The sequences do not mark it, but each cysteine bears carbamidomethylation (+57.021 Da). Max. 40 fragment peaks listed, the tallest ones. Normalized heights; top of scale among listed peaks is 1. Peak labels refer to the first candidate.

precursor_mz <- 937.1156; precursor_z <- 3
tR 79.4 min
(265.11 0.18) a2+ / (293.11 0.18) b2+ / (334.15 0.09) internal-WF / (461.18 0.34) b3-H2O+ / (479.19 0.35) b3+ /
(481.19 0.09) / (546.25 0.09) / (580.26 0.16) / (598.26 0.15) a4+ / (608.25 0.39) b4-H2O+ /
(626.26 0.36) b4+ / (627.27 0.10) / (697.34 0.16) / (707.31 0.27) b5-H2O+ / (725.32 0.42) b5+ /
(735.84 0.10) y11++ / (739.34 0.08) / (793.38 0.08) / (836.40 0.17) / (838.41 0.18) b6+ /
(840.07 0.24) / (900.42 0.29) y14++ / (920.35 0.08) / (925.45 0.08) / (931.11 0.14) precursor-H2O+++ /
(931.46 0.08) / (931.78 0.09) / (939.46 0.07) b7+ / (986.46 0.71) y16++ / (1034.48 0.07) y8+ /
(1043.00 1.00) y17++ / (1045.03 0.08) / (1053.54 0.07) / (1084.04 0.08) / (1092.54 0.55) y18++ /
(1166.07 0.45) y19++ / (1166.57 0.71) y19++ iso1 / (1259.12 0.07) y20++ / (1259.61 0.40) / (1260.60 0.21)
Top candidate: EYWFVLTAESLSWYKDEEEKEK (confidence 90%)
Theoretical neutral mass: 2808.3170 Da
Intensity explained: 75%
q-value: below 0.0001
Protein: Dynamin-2 (DNM2, P50570)
Location: 540-561
Stretches of unproven order: E1-Y2, E9-L11, S12-Y14, K15-K22

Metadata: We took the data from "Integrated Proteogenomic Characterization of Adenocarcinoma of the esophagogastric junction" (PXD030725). The material is from Homo sapiens. Experimental condition: material: esophagogastric junction tissue. Digestion protease: trypsin. The spectra were recorded on autoflex.